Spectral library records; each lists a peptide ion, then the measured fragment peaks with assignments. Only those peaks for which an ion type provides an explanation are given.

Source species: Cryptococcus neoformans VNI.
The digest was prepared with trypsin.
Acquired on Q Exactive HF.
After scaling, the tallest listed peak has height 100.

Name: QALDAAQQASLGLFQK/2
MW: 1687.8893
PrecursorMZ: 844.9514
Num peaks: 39
84.045 12 immonium Q-NH3
86.097 82 immonium L/I
101.071 24 a1
120.081 13 immonium F
129.102 21 y1-H2O
147.113 44 y1
172.108 47 a2
182.092 14 b2-H2O
183.077 8 b2-NH3
200.103 100 b2
229.118 17 internal LD
257.161 8 y2-H2O
258.107 10 internal DAA
258.144 18 y2-NH3
275.171 46 y2
276.135 11 internal FQ
295.175 8 b3-H2O
296.160 23 b3-NH3
300.155 19 internal ALD
313.187 76 b3
371.192 9 internal ALDA
386.167 24 internal DAAQ
410.203 21 b4-H2O
411.186 66 b4-NH3
422.240 91 y3
428.214 25 b4
481.241 10 b5-H2O
482.223 71 b5-NH3
499.251 30 b5
535.324 18 y4
542.292 9 a6
553.262 36 b6-NH3
570.288 27 b6
592.345 71 y5
681.323 8 b7-NH3
705.428 19 y6
792.461 17 y7
836.443 20 p-NH3²⁺
863.500 18 y8
Posterior probability: 0.99

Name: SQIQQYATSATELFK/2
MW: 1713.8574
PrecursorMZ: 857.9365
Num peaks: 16
84.081 7 immonium K-NH3
86.097 37 immonium L/I
101.071 11 immonium Q
120.081 25 immonium F
129.102 5 y1-H2O
136.076 6 immonium Y
147.113 16 y1
199.071 5 b2-NH3
216.098 100 b2
294.180 11 y2
329.181 21 b3
370.206 7 internal QIQ
407.266 7 y3
457.240 14 b4
585.296 13 b5
708.392 6 y6
Posterior probability: 0.99

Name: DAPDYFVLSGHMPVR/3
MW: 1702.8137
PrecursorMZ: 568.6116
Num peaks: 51
60.045 3 immonium S
70.066 100 immonium P
72.081 29 immonium V
86.097 30 immonium L/I
88.040 6 a1
104.053 4 immonium M
110.071 7 immonium H
120.081 12 immonium F
136.076 8 immonium Y
141.101 1 internal AP-CO
159.076 98 a2
169.061 2 b2-H2O
169.096 2 internal AP
173.128 3 internal LS-CO
175.119 12 y1
185.092 15 internal PD-CO
185.165 4 internal VL-CO
187.071 44 b2
201.123 4 internal LS
213.087 47 internal PD
213.160 2 internal VL
219.149 6 internal FV-CO
247.144 4 internal FV
279.097 2 internal DY
283.144 4 internal YF-CO
284.125 2 b3
311.138 5 internal YF
320.173 6 y5²⁺
348.683 2 y6²⁺
371.239 27 y3
376.150 19 internal PDY
381.140 3 b4-H2O
392.199 6 y7²⁺
410.207 4 internal YFV
426.165 7 internal DYF
448.742 7 y8²⁺
498.276 6 y9²⁺
502.280 13 y4
506.590 29 y13³⁺
523.217 11 internal PDYF
525.231 4 internal DYFV
571.810 8 y10²⁺
622.286 8 internal PDYFV
639.338 5 y5
653.340 10 y11²⁺
696.361 7 y6
710.855 9 y12²⁺
735.371 2 internal PDYFVL
759.381 10 y13²⁺
783.391 9 y7
896.475 4 y8
Posterior probability: 0.99